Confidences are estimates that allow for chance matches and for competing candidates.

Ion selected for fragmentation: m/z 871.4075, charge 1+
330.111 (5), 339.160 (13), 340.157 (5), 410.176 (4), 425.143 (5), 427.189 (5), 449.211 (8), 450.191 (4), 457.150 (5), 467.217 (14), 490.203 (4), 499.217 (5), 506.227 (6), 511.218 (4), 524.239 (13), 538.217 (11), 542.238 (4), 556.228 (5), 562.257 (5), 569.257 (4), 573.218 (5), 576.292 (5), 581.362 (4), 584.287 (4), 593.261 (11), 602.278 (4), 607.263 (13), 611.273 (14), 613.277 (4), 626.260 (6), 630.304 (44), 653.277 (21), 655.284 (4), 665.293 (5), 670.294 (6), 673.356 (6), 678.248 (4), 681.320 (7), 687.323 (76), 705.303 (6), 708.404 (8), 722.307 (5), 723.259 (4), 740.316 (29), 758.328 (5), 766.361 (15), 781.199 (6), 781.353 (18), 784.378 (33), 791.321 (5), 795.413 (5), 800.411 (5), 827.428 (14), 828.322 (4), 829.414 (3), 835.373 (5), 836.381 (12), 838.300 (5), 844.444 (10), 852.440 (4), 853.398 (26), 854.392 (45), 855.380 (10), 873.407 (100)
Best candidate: SPGPQGSEL
Probability correct: 0.99
Modifications: none | Mass error: -9.3 ppm | Organism: Homo sapiens | Measured neutral mass: 870.400 Da | Stretches of unproven order: none
Ions assigned: 339.160 b4; 340.157 internal GPQG; 449.211 b5-H2O; 450.191 b5-NH3; 467.217 b5; 499.217 internal PQGSE; 506.227 b6-H2O; 524.239 b6; 593.261 b7-H2O; 611.273 b7; 613.277 y6-NH3; 630.304 y6; 670.294 y7-NH3; 687.323 y7; 722.307 b8-H2O; 740.316 b8; 766.361 y8-H2O; 784.378 y8; 853.398 parent-H2O; 854.392 parent-NH3

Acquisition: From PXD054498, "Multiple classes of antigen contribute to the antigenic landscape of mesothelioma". Biological source: Homo sapiens. Conditions of this sample: material: pleural effusion cells; clinical group: epithelioid malignant pleural mesothelioma; extract: HLA class I peptides (W6/32 immunoprecipitation). Sample preparation did not include digestion with a protease. MS/MS acquired on Bruker Daltonics timsTOF series.